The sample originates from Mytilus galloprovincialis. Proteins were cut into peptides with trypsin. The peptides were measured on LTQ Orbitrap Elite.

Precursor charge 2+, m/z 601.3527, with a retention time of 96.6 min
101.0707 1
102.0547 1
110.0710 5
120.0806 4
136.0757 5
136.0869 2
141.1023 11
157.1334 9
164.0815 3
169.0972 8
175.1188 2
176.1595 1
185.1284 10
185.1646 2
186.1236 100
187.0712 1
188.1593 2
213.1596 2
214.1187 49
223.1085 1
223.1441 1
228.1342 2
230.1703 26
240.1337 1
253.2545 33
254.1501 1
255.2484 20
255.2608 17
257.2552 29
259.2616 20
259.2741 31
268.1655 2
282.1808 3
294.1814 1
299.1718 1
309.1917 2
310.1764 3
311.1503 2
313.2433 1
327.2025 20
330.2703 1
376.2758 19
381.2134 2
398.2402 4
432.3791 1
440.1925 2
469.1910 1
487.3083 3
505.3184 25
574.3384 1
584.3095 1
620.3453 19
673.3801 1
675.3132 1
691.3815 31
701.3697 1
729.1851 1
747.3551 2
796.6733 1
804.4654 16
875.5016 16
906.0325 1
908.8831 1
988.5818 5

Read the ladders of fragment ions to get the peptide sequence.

The precursor at m/z 601.3527, charge 2+, has a neutral mass of 1200.691 Da.

Series: y; read from: C-terminus; start: water plus a proton (19.018):
y1 376.2758: +357.2580 = K(+229.16)
y2 505.3184: +129.0426 = E
y3 620.3453: +115.0269 = D
y4 691.3815: +71.0362 = A
y5 804.4654: +113.0839 = L/I
y6 875.5016: +71.0362 = A
y7 988.5818: +113.0802 = L/I
Gap from the last y ion to MH+: 213.12 = possibly G + R, or N + V

b series from the N-terminal end, starting value H+ (1.007):
b2 214.1187: +213.1114 = possibly G + R, or N + V
b3 327.2025: +113.0838 = L/I
b4 398.2402: +71.0377 = A

Result: [213.1114]LALADEK[TMT6plex], incomplete where a mass is shown. Any L could be I.

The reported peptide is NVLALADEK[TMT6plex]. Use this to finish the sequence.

213.1114 = NV (calculated 213.111)
Whole peptide: calculated 1200.692 Da, measured 1200.691.

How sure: 99%
What each peak is: 102.0547 (Imm-E) | 157.1334 (internal LA-28) | 185.1284 (internal LA) | 185.1646 (internal VL-28) | 186.1236 (a2) | 187.0712 (internal AD) | 213.1596 (internal VL) | 214.1187 (b2) | 230.1703 (whole tag) | 309.1917 (b3-18) | 310.1764 (b3-17) | 327.2025 (b3) | 376.2758 (y1) | 381.2134 (b4-17) | 398.2402 (b4) | 487.3083 (y2-18) | 505.3184 (y2) | 620.3453 (y3) | 691.3815 (y4) | 804.4654 (y5) | 875.5016 (y6) | 988.5818 (y7)